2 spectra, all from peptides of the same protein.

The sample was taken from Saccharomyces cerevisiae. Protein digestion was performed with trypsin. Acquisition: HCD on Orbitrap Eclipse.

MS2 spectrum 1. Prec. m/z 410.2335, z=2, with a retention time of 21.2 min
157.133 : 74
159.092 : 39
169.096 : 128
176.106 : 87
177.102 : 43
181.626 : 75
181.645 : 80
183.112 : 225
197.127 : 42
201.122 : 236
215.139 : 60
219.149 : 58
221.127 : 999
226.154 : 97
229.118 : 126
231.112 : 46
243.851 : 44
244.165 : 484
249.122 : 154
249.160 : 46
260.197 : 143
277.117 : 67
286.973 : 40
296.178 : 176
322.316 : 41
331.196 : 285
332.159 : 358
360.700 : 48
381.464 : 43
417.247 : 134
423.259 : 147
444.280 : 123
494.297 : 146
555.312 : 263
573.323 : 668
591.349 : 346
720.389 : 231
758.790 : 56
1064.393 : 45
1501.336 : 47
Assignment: LDPAYIK - 0.90
What each peak is: y2 at 260.197, y3 at 423.259, y4 at 494.297, y5 at 591.349, y5^2 at 296.178, b2 at 229.118, a2 at 201.122, int(PAY) at 332.159

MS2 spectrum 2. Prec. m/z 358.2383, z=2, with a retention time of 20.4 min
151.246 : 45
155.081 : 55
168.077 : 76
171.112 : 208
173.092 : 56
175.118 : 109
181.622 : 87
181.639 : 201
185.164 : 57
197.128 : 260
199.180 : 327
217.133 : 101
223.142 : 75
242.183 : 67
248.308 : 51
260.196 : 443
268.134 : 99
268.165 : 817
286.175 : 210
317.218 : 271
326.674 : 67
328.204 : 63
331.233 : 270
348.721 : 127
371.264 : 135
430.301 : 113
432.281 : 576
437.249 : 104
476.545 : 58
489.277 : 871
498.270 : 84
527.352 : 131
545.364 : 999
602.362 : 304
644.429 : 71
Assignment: AVLTALK - 0.98
What each peak is: y2 at 260.196, y3 at 331.233, y4 at 432.281, y5 at 545.364, y6 at 644.429, b2 at 171.112, y2-18 at 242.183, y5-18 at 527.352, int(LTA-18) at 268.165, int(LTA) at 286.175

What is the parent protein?
Glycerol 2-dehydrogenase (NADP(+)) (GCY1, P14065).

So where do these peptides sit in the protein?
AVLTALK (38-44), LDPAYIK (117-123).

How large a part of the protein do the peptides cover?
4% of the protein: 14 of 312 residues.